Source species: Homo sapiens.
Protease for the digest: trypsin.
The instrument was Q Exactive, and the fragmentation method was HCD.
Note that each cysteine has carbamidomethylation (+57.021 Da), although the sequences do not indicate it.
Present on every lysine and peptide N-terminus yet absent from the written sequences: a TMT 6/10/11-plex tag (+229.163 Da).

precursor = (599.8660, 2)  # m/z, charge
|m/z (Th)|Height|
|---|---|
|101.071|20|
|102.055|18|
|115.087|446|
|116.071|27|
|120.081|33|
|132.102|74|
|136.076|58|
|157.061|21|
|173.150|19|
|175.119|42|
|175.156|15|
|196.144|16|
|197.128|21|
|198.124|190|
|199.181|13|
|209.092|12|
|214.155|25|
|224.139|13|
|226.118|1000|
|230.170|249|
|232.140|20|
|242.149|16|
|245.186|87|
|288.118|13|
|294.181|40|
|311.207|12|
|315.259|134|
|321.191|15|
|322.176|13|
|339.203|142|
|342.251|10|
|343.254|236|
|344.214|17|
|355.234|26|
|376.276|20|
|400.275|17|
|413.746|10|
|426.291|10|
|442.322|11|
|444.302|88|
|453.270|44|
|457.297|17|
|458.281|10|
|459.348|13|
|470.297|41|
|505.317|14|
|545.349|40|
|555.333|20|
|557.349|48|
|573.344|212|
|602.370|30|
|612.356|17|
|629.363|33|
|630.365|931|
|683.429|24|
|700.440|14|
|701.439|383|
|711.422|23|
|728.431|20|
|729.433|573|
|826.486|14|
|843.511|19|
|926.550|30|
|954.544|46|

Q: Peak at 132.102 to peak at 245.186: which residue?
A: The step is 113.084; leucine or isoleucine (L/I) has residue mass 113.084 and matches it.

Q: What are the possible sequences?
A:
  ITEGVPQLL (0.99)

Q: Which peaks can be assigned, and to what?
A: Q immonium (101.071), E immonium (102.055), y1 (132.102), int VP (197.128), int PQ-CO (198.124), int QL-CO (214.155), int PQ (226.118), cleaved tag (230.170), int QL (242.149), y2 (245.186), int TEG (288.118), a1 (315.259), int PQL (339.203), b1 (343.254), y3-H2O (355.234), b2-H2O (426.291), b2 (444.302), y4-NH3 (453.270), y4 (470.297), a3 (545.349), b3-H2O (555.333), b3 (573.344), a4 (602.370), b4-H2O (612.356), b4 (630.365), a5 (701.439), b5-H2O (711.422), b5 (729.433), b6 (826.486), a7 (926.550), b7 (954.544)

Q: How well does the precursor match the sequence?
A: The calculated m/z equals 599.8659; accordingly, the error equals +0.2 ppm.

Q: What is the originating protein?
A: Collagen alpha-3(VI) chain (COL6A3, P12111), residues 1128 to 1136.

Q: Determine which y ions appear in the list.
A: y1, y2 and y4.